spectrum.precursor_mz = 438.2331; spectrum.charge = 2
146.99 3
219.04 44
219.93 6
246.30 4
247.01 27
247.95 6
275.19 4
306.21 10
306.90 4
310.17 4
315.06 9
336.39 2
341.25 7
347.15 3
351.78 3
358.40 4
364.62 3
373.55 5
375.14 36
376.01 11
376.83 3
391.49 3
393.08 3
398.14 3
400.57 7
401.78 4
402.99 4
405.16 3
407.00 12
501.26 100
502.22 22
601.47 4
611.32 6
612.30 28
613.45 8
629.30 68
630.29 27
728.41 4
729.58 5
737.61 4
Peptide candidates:
  M[+15.9949]VKPC[+57.0215]PK: probable
Chemical formula: C37H66N10O10S2
Intensity explained: 77%
Bonds covered: 4 of 6
Peak identities: y1 (146.99); a2 (219.04); b2 (247.01); y5++ (315.06); a3 (347.15); b3 (375.14); b3 isotope (376.01); y4 (501.26); y4 isotope (502.22); y5-H2O (611.32); y5-NH3 (612.30); y5-NH3 isotope (613.45); y5 (629.30); y5 isotope (630.29); y6 (728.41)

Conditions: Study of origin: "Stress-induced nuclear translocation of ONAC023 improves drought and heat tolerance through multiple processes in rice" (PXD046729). Sample organism: Oryza sativa. Recorded for this sample: strain: Zhonghua 11 (japonica); material: seedlings; extract: anti-FLAG immunoprecipitation, in-gel trypsin digest. Acquisition instrument: LTQ Orbitrap Velos. Fragment masses are of low resolution, good to about 0.5 m/z.